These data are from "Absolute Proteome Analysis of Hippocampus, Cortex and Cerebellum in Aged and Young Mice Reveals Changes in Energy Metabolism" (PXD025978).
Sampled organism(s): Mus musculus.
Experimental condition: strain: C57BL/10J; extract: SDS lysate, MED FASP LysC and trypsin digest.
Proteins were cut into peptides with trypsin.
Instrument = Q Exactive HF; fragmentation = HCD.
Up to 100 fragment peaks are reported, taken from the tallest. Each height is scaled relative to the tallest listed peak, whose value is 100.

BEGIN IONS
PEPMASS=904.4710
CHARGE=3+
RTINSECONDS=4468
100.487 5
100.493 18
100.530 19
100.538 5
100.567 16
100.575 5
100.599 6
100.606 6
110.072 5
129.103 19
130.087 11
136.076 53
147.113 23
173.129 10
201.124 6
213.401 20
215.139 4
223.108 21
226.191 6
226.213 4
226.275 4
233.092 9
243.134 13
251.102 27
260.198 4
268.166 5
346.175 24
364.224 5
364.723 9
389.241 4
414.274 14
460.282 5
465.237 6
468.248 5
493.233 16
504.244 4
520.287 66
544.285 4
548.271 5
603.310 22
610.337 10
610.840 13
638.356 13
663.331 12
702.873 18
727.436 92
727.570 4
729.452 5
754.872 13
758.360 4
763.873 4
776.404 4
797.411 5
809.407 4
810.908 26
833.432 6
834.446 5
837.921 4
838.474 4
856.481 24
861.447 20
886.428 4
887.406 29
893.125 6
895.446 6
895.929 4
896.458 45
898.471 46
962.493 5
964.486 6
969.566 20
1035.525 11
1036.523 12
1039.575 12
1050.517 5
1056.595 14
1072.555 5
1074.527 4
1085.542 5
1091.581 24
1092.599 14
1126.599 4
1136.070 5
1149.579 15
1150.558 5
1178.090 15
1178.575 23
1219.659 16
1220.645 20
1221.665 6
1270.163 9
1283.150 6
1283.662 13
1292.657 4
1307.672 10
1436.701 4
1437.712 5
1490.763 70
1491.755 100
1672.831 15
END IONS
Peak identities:
- b14, 1491.755
- b10++, 520.287
- precursor-H2O+++, 898.471
- b15++, 810.908
- y10, 1091.581
- y1, 147.113
- y11, 1220.645
- y1-H2O, 129.103
- b13++, 702.873
- y15, 1672.831
- b21++, 1149.579
- b22++, 1178.090
- y4, 414.274
- b12++, 638.356
- b24++ isotope, 1283.662
- b10, 1039.575
- y1-NH3, 130.087
- y12, 1307.672
- b24++, 1283.150
- y20++, 1050.517
- imm(H), 110.072
- b20++, 1085.542
- internal GPL, 268.166
- y13 isotope, 1437.712
- y2, 260.198
- y13, 1436.701
Likeliest peptide: EGRIRGAALDVHESEPFSFAQGPLK
P(correct): 0.90
Mods: none | Formula: C120H187N35O37 | Calculated monoisotopic mass: 2710.3827 Da | Error: +3.1 ppm | Explained intensity: 35% | Bonds covered: 11 of 24 | Observed mass: 2710.391 Da | Order not fixed by the main ion series: E1-R5, G6-D10, V11-H12, P16-A20